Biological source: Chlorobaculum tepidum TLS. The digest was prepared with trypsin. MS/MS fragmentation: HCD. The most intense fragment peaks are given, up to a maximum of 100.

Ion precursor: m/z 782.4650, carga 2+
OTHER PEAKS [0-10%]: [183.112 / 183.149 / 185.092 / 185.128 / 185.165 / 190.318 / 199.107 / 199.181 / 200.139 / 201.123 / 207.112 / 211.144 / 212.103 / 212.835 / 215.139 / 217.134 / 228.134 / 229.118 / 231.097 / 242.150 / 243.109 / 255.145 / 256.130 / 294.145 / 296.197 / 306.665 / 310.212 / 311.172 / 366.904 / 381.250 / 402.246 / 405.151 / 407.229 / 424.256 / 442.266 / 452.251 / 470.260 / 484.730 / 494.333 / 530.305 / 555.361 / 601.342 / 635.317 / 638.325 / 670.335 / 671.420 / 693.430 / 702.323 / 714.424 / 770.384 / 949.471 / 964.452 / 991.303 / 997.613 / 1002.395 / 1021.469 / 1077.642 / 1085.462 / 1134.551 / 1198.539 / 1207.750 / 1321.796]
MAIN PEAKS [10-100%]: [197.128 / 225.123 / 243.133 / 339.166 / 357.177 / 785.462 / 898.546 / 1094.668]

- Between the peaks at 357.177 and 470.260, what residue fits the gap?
  The gap comes to 113.083. The residue that fits is leucine or isoleucine (L/I), residue mass 113.084.

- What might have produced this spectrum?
  ELNIPVIALAQLNR 99%

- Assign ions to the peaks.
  {"183.149": "internal-IP-CO", "185.128": "internal-IA", "197.128": "internal-PV", "200.139": "internal-LN-CO", "211.144": "internal-IP", "215.139": "a2", "225.123": "b2-H2O", "228.134": "internal-LN", "242.150": "internal-QL", "243.133": "b2", "310.212": "internal-IPV", "339.166": "b3-H2O", "357.177": "b3", "381.250": "internal-PVIA", "402.246": "y3", "424.256": "internal-NIPV", "442.266": "a4", "452.251": "b4-H2O", "470.260": "b4", "494.333": "internal-PVIAL", "530.305": "y4", "601.342": "y5", "714.424": "y6", "785.462": "y7", "898.546": "y8", "997.613": "y9", "1077.642": "y10-NH3", "1094.668": "y10", "1207.750": "y11", "1321.796": "y12"}